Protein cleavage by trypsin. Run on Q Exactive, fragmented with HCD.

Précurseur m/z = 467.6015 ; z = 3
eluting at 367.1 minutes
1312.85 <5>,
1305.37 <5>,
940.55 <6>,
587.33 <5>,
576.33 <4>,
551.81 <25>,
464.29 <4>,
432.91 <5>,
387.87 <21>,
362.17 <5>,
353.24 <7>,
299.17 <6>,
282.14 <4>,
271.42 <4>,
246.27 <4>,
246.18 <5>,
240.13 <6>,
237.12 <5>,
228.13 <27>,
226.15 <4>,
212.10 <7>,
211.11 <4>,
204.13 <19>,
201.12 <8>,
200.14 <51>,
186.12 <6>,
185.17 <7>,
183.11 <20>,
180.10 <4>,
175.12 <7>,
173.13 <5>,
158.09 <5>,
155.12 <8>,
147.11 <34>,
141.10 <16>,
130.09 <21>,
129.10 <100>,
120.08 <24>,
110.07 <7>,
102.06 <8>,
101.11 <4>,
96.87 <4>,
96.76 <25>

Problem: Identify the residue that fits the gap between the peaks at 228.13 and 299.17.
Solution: They sit 71.04 apart, and that matches alanine (A) (residue mass 71.04).

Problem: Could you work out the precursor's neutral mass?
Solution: Taking the proton mass 1.00728 off the m/z and then multiplying by 3 gives 1399.783 Da.

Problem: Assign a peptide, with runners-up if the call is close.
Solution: NLAPNADIKAFVK
Reliability: confident

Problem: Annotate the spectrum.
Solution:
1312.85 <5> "?",
1305.37 <5> "?",
940.55 <6> "?",
587.33 <5> "y11²⁺",
576.33 <4> "?",
551.81 <25> "y10²⁺",
464.29 <4> "y4",
432.91 <5> "?",
387.87 <21> "?",
362.17 <5> "?",
353.24 <7> "y6²⁺",
299.17 <6> "b3",
282.14 <4> "b3-NH3",
271.42 <4> "?",
246.27 <4> "?",
246.18 <5> "y2",
240.13 <6> "?",
237.12 <5> "?",
228.13 <27> "b2",
226.15 <4> "?",
212.10 <7> "?",
211.11 <4> "b2-NH3",
204.13 <19> "?",
201.12 <8> "?",
200.14 <51> "a2",
186.12 <6> "?",
185.17 <7> "?",
183.11 <20> "?",
180.10 <4> "?",
175.12 <7> "?",
173.13 <5> "?",
158.09 <5> "?",
155.12 <8> "?",
147.11 <34> "y1",
141.10 <16> "?",
130.09 <21> "y1-NH3",
129.10 <100> "y1-H2O",
120.08 <24> "imm F",
110.07 <7> "?",
102.06 <8> "?",
101.11 <4> "imm K",
96.87 <4> "?",
96.76 <25> "?"